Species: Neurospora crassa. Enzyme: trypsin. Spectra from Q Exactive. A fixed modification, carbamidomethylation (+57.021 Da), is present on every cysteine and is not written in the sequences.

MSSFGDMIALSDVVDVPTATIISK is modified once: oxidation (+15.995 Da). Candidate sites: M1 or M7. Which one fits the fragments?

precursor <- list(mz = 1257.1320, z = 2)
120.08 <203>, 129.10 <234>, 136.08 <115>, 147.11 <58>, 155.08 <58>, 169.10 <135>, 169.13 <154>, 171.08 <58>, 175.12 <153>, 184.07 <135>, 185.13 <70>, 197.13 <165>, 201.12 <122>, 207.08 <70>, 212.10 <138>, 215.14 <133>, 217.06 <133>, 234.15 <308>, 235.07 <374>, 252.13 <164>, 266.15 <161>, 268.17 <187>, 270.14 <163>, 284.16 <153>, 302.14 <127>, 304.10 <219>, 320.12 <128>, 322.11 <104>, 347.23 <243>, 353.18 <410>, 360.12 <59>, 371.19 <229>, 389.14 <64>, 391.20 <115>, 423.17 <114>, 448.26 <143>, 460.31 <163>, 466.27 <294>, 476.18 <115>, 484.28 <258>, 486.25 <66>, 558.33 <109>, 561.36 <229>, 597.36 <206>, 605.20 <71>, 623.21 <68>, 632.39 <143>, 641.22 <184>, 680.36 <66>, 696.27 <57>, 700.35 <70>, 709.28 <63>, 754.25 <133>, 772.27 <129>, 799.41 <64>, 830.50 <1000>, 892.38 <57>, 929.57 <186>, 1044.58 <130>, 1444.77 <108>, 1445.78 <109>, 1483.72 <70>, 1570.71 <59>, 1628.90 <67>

Judged by b2 at 235.07, b3 at 322.11 and b6 at 641.22, the fit is to M1 and not to M7. It sits on M1: M(ox)SSFGDMIALSDVVDVPTATIISK.

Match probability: 99%
Identified fragments: y8 (830.50); b2 (235.07); y2 (234.15); y3 (347.23); y1-H2O (129.10); int(PTAT) (371.19); y5 (561.36); b3-H2O (304.10); int(PTATII) (597.36); Imm-F (120.08); y9 (929.57); b6 (641.22); int(VP) (197.13); int(PTA-H2O) (252.13); y4 (460.31); int(PTA) (270.14); int(VP-CO) (169.13); y6 (632.39); int(TI) (215.14); b2-H2O (217.06); b7-H2O (754.25); y10 (1044.58); b7 (772.27); int(FGD) (320.12); int(SDV) (302.14); int(LS) (201.12); y14 isotope (1445.78); y14 (1444.77); b3 (322.11); a2 (207.08); int(IA) (185.13); b6-H2O (623.21); y16 (1628.90); y1 (147.11); b2-CH4SO (171.08); b9-CH4SO (892.38)